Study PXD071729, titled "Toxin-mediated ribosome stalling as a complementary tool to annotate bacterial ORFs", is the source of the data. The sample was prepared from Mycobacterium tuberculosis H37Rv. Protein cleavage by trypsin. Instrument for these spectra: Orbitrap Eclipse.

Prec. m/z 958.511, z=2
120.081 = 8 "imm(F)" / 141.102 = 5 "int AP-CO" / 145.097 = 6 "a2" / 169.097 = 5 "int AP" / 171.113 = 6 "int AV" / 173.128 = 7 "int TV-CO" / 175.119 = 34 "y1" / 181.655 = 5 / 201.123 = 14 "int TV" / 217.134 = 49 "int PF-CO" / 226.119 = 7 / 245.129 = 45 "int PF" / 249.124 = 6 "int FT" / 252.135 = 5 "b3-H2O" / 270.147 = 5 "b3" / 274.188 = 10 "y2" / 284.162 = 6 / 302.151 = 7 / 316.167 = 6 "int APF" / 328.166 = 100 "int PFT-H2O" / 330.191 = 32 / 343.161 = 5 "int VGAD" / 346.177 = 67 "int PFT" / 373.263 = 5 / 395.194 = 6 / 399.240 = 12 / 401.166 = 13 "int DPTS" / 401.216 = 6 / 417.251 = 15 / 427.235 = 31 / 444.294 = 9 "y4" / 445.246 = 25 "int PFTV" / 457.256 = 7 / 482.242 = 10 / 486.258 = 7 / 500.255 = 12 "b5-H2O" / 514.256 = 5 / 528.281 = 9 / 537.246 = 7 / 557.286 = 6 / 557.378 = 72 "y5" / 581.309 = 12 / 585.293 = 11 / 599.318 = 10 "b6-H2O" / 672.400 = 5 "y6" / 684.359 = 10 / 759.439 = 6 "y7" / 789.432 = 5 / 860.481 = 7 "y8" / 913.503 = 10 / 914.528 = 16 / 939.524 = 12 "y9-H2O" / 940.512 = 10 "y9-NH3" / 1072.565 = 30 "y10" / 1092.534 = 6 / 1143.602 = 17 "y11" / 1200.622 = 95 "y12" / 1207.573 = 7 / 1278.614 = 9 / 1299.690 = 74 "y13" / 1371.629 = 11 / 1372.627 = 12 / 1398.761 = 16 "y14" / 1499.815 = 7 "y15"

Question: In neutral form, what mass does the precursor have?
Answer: Using (m/z − 1.00728) × 2, the mass is 1915.007 Da.

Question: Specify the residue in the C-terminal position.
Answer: Arginine, R.

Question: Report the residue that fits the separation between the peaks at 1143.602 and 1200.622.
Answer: The peaks are 57.020 apart, matching glycine (G) with residue mass 57.021.

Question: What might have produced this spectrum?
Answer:
#1 TAPFTVVGADPTSDIAVVR | 99%